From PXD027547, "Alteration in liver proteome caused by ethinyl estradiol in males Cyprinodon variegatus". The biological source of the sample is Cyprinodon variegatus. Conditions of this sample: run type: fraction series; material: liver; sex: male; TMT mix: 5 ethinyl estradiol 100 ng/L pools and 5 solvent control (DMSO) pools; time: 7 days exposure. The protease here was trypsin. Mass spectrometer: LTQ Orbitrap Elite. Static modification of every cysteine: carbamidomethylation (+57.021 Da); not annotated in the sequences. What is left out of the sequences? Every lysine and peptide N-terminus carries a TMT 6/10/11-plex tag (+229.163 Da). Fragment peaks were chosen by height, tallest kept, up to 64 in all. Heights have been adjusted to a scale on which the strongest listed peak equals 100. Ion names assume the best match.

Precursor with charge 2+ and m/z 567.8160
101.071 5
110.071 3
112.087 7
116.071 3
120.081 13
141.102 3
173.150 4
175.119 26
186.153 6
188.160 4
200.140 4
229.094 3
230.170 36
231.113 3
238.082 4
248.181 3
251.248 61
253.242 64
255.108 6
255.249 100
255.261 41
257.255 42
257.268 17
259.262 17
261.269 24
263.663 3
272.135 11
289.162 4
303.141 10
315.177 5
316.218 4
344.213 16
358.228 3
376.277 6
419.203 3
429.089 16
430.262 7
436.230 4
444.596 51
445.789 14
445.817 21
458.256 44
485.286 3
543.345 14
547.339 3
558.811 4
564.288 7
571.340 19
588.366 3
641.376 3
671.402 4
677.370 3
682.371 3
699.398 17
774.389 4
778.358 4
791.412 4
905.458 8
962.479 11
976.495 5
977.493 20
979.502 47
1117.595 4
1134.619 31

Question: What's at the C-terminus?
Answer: Arginine, R.

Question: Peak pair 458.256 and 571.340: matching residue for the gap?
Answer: gap=113.084; residue=leucine or isoleucine (L/I); residue mass=113.084

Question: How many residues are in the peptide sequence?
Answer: Peptide length = 7 residues.

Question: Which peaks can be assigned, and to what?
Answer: 175.119 (y1); 289.162 (y2); 436.230 (y3); 564.288 (y4); 677.370 (y5); 791.412 (y6); 344.213 (b1); 458.256 (b2); 571.340 (b3); 699.398 (b4); 272.135 (y2-NH3); 419.203 (y3-NH3); 774.389 (y6-NH3); 682.371 (b4-NH3); 316.218 (a1); 430.262 (a2); 543.345 (a3); 671.402 (a4); 558.811 (precursor-H2O^2+); 1134.619 (precursor); 101.071 (imm(Q)); 112.087 (imm(R-NH3)); 120.081 (imm(F)); 230.170 (cleaved tag)

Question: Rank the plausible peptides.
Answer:
1. NNIQFNR | 0.99

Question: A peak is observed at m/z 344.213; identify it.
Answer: Ion: b1. m/z: 344.213. Corresponds to the first residue (N), charge 1+.

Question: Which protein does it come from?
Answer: Methylcrotonoyl-CoA carboxylase subunit alpha, mitochondrial (A0A3Q2GJS0), residues 534 to 540.

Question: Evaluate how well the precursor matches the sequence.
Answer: With a calculated m/z of 567.8145, the error comes to +2.6 ppm.